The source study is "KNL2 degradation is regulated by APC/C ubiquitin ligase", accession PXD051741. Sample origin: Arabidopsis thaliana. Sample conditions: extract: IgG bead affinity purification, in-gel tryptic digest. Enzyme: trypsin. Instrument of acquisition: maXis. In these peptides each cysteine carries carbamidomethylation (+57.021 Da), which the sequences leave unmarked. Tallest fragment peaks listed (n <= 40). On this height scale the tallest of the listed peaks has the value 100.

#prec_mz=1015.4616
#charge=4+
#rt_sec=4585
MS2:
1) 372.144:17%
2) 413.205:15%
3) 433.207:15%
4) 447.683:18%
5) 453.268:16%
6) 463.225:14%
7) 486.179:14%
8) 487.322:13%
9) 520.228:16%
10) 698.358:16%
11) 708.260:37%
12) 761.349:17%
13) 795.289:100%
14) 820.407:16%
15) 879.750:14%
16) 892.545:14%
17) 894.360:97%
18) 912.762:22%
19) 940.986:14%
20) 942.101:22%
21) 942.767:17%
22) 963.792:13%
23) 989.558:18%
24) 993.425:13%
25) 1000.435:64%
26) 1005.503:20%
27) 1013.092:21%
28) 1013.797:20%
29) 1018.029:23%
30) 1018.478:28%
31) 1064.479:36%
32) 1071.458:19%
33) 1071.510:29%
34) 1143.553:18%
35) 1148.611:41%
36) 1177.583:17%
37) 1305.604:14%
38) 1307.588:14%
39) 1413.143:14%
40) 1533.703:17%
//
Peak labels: 433.207 (y3 +EER), 708.260 (y5 +CD), 795.289 (y6 +S), 894.360 (y7 +V), 447.683 (y7^2), 993.425 (y8 +V), 1064.479 (y9 +A), 453.268 (b4), 1533.703 (b27^2)
Call: EIPIPDQMDIYHLSHEIEATDMSSLEAVVSCDEER
Probability: 60%
Could also be: something else (40%)
Measured neutral mass: 4057.817 Da